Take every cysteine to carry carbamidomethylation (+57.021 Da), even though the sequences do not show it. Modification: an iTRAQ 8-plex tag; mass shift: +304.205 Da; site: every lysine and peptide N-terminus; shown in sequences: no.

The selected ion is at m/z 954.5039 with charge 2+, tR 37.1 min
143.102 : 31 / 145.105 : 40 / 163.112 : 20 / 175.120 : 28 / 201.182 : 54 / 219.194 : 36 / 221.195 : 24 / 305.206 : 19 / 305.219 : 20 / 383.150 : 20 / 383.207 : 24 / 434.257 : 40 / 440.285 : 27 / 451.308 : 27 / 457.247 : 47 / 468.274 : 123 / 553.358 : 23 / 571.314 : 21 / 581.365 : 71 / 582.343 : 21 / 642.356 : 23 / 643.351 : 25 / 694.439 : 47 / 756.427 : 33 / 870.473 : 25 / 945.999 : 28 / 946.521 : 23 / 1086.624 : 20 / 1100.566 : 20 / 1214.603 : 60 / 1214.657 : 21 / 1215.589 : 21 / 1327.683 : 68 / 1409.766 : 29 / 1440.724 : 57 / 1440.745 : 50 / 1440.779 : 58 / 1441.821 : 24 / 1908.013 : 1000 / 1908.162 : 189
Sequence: YLINTENWLGPQR, probability 99%
Mods: only the fixed ones
Molecular formula: C80[13C]7H134N23[15N]O24
Monoisotopic mass: 1907.0208 Da
Explained intensity: 28%
Observed mass: 1906.993 Da
Peak annotations:
143.102 : 31 (n/a) / 145.105 : 40 (n/a) / 163.112 : 20 (n/a) / 175.120 : 28 (y1) / 201.182 : 54 (n/a) / 219.194 : 36 (n/a) / 221.195 : 24 (n/a) / 305.206 : 19 (n/a) / 305.219 : 20 (tag ion) / 383.150 : 20 (n/a) / 383.207 : 24 (y3-NH3) / 434.257 : 40 (n/a) / 440.285 : 27 (a1) / 451.308 : 27 (n/a) / 457.247 : 47 (y4) / 468.274 : 123 (b1) / 553.358 : 23 (a2) / 571.314 : 21 (n/a) / 581.365 : 71 (b2) / 582.343 : 21 (n/a) / 642.356 : 23 (n/a) / 643.351 : 25 (n/a) / 694.439 : 47 (b3) / 756.427 : 33 (y6) / 870.473 : 25 (y7) / 945.999 : 28 (parent-NH3++) / 946.521 : 23 (n/a) / 1086.624 : 20 (n/a) / 1100.566 : 20 (y9) / 1214.603 : 60 (y10) / 1214.657 : 21 (n/a) / 1215.589 : 21 (y10 isotope) / 1327.683 : 68 (y11) / 1409.766 : 29 (n/a) / 1440.724 : 57 (n/a) / 1440.745 : 50 (y12) / 1440.779 : 58 (n/a) / 1441.821 : 24 (n/a) / 1908.013 : 1000 (n/a) / 1908.162 : 189 (n/a)

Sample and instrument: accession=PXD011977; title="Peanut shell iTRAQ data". Sample: Arachis hypogaea. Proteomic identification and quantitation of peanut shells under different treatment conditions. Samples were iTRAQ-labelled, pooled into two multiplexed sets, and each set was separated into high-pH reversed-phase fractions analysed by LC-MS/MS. The sample: run type: fraction series; material: shell; extract: high-pH reversed-phase peptide fraction; itraq channels: mixed treatment conditions. The peptides come from proteins digested with trypsin. Acquisition instrument: TripleTOF 5600.